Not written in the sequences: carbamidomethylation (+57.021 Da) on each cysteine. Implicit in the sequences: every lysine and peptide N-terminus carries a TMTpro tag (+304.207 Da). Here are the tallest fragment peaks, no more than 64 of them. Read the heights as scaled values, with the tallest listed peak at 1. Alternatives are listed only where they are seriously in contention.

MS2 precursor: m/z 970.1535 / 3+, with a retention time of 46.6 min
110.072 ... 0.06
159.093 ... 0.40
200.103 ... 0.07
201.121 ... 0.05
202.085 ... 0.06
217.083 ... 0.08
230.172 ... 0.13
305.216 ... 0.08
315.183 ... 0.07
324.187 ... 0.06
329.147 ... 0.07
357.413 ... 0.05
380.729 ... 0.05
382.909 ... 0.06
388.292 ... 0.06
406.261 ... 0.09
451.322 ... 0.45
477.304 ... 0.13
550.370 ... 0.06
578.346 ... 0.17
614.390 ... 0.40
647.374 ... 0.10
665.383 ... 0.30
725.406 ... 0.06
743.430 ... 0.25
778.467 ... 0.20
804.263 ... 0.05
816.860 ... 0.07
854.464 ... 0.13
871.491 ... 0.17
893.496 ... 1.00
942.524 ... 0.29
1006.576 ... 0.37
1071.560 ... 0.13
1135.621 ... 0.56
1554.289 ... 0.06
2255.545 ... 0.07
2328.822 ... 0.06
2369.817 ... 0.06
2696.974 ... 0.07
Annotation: 451.322 is y1, 614.390 is y2, 743.430 is y3, 871.491 is y4, 942.524 is y5, 1071.560 is y6, 406.261 is b1, 477.304 is b2, 578.346 is b3, 665.383 is b4, 778.467 is b5, 893.496 is b6, 1006.576 is b7, 1135.621 is b8, 854.464 is y4-NH3, 647.374 is b4-H2O, 200.103 is internal AQ, 202.085 is internal NS, 217.083 is internal SE, 329.147 is internal EAQ, 159.093 is imm. W, 305.216 is tag ion
Potential peptides:
1. TATSLDLEWDNSEAEAQEYK | 0.99
Modifications: only the fixed ones
Chemical formula: C114[13C]14H196N26[15N]4O46
Calculated mass: 2907.4271 Da
Precursor mass error: +4.0 ppm
Explained intensity: 83%
Backbone bonds with an ion: 14 of 19
Organism: Mus musculus
Stretches of unproven order: W9-A14

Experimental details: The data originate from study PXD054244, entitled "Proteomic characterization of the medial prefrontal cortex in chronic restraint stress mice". Sample organism: Mus musculus. Conditions of this sample: material: medial prefrontal cortex. Protease used: trypsin. Recorded on Orbitrap Fusion Lumos.